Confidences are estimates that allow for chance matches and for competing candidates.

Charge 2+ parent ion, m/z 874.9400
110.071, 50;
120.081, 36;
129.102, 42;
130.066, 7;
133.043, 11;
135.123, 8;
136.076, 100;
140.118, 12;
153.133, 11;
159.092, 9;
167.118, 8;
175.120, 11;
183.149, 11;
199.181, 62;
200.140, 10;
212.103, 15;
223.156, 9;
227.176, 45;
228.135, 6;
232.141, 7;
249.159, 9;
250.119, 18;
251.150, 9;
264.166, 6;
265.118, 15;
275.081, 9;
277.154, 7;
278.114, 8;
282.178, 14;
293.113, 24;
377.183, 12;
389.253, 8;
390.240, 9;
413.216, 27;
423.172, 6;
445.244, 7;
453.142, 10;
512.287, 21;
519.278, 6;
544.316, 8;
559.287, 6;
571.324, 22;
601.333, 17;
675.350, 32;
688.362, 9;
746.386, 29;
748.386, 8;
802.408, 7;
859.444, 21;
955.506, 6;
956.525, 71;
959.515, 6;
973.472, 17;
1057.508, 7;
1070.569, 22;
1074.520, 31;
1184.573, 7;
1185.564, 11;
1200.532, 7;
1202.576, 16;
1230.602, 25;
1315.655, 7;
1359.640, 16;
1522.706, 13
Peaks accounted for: 153.133 -> y1, 282.178 -> y2, 413.216 -> y3, 512.287 -> y4, 675.350 -> y5, 746.386 -> y6, 956.525 -> y8, 1070.569 -> y9, 1230.602 -> y10, 1359.640 -> y11, 1522.706 -> y12, 227.176 -> b2, 390.240 -> b3, 519.278 -> b4, 1074.520 -> b9, 135.123 -> y1-H2O, 264.166 -> y2-H2O, 1057.508 -> b9-NH3, 199.181 -> a2, 212.103 -> internal-NP, 249.159 -> internal-LY-CO, 265.118 -> internal-YE-CO, 275.081 -> internal-C(cam)N, 277.154 -> internal-LY, 293.113 -> internal-YE, 445.244 -> internal-PIAY, 453.142 -> internal-YEC(cam), 544.316 -> internal-PIAYV, 133.043 -> immonium C(cam), 136.076 -> immonium Y
Putative peptide: LLYEC(cam)NPIAYVMEK(+6)
Certainty: very high
Mods: carbamidomethylation on C5 and a heavy SILAC label on K14
Molecular formula: C73[13C]6H123N17O23S2
Precursor mass error: +1.9 ppm
Explained intensity: 60%

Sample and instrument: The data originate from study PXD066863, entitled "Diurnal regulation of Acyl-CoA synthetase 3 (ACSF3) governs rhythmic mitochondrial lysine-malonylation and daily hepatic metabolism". Species: Mus musculus. Experimental condition: material: liver; genotype: Acsf3 knockdown (sh-Acsf3); time: 21 hour; extract: anti-malonyl-lysine antibody enrichment; spike-in: heavy SILAC liver reference mix. Digestion: trypsin. MS instrument: Orbitrap Exploris 480 | fragmentation: HCD.